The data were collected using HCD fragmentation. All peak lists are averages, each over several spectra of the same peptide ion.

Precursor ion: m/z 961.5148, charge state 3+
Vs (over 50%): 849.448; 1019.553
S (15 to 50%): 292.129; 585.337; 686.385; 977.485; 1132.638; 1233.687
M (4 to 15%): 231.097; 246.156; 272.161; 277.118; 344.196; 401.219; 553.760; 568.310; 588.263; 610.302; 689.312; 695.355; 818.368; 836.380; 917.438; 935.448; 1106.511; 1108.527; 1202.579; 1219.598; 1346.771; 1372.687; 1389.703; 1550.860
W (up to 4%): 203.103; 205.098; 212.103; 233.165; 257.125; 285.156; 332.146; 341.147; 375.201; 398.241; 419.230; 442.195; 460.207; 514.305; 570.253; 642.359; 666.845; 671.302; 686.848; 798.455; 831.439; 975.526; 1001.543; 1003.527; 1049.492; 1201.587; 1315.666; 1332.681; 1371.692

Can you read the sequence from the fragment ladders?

The precursor ion (m/z 961.5148, charge 3+) has a neutral mass of 2881.523 Da.

y ladder from the C-terminus, baseline water + proton = 19.018:
y2 246.156: +227.138 = a gap, perhaps A + R, or L/I + N, or Q + V
y3 375.201: +129.045 = E
y5 585.337: +210.136 = a gap, perhaps L/I + P
y6 686.385: +101.048 = T
y7 849.448: +163.063 = Y
y9 1019.553: +170.105 = a gap, perhaps A + V, or G + L/I
y10 1132.638: +113.085 = L/I
y11 1233.687: +101.049 = T
y12 1346.771: +113.084 = L/I
y14 1550.860: +204.089 = a gap, perhaps F + G
Remainder from the last y ion to MH+: 1331.67 = a gap, left open

b fragments, read from the N-terminus, starting with one proton (1.007):
b2 231.097: +230.090 = a gap, perhaps E + T, or M + V
b3 332.146: +101.049 = T
b4 460.207: +128.061 = Q
b5 588.263: +128.056 = Q
b6 689.312: +101.049 = T
b7 836.380: +147.068 = F
b8 935.448: +99.068 = V
b9 1049.492: +114.044 = N
b10 1106.511: +57.019 = G
b11 1219.598: +113.087 = L/I
b12 1332.681: +113.083 = L/I
b13 1389.703: +57.022 = G

Joining the ladders at b 1389.703 and y 1346.771: 147.06 = F

Result: {230.090}TQQTFVNGLLGFLTL{170.105}YT{210.136}E{227.138}, incomplete where a mass is shown. Leu and Ile weigh the same, so both are written L.

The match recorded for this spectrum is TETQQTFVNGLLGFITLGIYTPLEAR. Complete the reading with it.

The gap of 230.090 is TE, calculated 230.090.
The gap of 170.105 is GI, calculated 170.106.
The gap of 210.136 is PL, calculated 210.137.
The gap of 227.138 is AR, calculated 227.138.
The peptide's calculated mass is 2881.523 Da.

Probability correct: 99%
Explained peaks: 246.16 is y2, 375.20 is y3, 585.34 is y5, 686.39 is y6, 849.45 is y7, 1019.55 is y9, 1132.64 is y10, 1233.69 is y11, 1346.77 is y12, 1550.86 is y14, 231.10 is b2, 332.15 is b3, 460.21 is b4, 588.26 is b5, 689.31 is b6, 836.38 is b7, 935.45 is b8, 1049.49 is b9, 1106.51 is b10, 1219.60 is b11, 1332.68 is b12, 1389.70 is b13, 568.31 is y5-NH3, 831.44 is y7-H2O, 1001.54 is y9-H2O, 442.20 is b4-H2O, 570.25 is b5-H2O, 671.30 is b6-H2O, 818.37 is b7-H2O, 917.44 is b8-H2O, 1201.59 is b11-H2O, 1202.58 is b11-NH3, 1315.67 is b12-NH3, 1371.69 is b13-H2O, 1372.69 is b13-NH3, 203.10 is a2, 205.10 is int GF, 257.13 is int QQ, 272.16 is int TLG, 285.16 is int NGL, 398.24 is int NGLL, 419.23 is int GFIT